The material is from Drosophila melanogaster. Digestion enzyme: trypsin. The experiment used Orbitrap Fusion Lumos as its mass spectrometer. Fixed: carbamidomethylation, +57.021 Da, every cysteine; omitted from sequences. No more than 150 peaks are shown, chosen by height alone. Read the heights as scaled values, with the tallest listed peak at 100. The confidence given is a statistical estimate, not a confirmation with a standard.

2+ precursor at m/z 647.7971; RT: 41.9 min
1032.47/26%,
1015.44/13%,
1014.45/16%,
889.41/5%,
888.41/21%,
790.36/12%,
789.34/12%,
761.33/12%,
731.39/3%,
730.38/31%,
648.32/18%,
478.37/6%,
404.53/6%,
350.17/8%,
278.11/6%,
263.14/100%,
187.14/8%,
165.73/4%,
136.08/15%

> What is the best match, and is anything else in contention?
YNNM[Oxidation]HIVGSPF
Probability correct: 0.99
Lower-ranked matches: -

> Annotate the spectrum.
263.14 y2+, 1032.47 b9+, 888.41 b7+, 1014.45 b9-H2O+, 136.08 imm. Y, 1015.44 b9-NH3+, 789.34 b6+, 350.17 y3+, 278.11 b2+, 889.41 b7+ iso1